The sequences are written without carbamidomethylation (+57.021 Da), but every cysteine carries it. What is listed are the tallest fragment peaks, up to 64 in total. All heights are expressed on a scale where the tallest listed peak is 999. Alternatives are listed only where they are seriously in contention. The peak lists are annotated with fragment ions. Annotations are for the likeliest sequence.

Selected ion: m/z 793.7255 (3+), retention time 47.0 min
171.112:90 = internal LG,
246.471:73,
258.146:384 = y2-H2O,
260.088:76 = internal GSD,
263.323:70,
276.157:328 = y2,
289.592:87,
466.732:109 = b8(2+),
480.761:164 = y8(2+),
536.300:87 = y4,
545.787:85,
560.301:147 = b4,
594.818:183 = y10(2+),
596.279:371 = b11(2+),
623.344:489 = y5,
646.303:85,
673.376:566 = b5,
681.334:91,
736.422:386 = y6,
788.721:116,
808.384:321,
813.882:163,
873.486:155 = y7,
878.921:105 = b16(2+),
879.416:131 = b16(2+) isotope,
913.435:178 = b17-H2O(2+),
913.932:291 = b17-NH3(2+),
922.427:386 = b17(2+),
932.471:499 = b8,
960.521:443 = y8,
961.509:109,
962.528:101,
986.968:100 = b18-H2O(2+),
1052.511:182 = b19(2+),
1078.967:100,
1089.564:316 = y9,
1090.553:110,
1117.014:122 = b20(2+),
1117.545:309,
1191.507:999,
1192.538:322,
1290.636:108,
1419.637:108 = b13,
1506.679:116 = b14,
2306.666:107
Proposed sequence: FRQQLGSDSGDVESHLSFLEK (prob. 99%)
PTMs: none | Theoretical neutral mass: 2378.1503 Da | Bond coverage: 12 of 20 | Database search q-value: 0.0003 | Protein match: Apolipoprotein A-IV (Apoa4, P02651) | Position in protein: 325-345 | Precursor neutral mass: 2378.155 Da

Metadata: The sample was taken from Rattus norvegicus. Recorded for this sample: treatment: vehicle (DMSO); dose: 0 µM (1% DMSO); time: 24 h. Proteins were proteolysed with trypsin. Spectra were acquired on Q Exactive.